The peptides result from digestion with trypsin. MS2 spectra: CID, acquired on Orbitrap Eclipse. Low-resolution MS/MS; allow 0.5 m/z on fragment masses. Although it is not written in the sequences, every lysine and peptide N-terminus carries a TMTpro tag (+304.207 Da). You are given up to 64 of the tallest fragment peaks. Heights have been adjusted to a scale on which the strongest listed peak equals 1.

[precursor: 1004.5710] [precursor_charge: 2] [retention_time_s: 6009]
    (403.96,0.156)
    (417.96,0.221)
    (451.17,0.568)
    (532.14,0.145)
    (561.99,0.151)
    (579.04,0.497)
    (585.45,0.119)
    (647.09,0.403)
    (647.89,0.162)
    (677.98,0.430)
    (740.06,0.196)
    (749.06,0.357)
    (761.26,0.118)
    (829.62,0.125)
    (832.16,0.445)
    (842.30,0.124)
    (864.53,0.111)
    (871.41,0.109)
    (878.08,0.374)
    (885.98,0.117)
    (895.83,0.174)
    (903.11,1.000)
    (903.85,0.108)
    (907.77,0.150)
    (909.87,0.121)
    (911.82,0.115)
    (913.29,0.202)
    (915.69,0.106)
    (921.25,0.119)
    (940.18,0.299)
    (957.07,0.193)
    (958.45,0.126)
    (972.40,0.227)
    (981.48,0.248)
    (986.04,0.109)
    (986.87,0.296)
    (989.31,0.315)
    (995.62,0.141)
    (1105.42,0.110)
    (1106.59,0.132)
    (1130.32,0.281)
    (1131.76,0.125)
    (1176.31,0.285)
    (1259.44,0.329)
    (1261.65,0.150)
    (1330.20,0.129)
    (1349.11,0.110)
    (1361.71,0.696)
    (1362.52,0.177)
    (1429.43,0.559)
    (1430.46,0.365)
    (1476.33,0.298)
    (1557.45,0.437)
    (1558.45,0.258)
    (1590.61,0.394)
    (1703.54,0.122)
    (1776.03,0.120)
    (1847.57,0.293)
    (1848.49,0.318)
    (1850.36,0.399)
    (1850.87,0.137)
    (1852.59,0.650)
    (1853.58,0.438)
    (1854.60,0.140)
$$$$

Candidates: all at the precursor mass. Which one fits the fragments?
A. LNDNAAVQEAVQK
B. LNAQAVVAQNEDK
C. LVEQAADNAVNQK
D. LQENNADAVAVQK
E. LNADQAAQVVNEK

Answer: A, LNDNAAVQEAVQK.

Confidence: 99%
Peak assignments: 417.96 (b1), 451.17 (y1), 532.14 (b2), 561.99 (y2-NH3), 579.04 (y2), 647.09 (b3), 677.98 (y3), 749.06 (y4), 761.26 (b4), 832.16 (b5), 878.08 (y5), 903.11 (b6), 1105.42 (y7), 1130.32 (b8), 1176.31 (y8), 1259.44 (b9), 1330.20 (b10), 1361.71 (y10), 1362.52 (y10 iso1), 1429.43 (b11), 1430.46 (b11 iso1), 1476.33 (y11), 1557.45 (b12), 1558.45 (b12 iso1), 1590.61 (y12)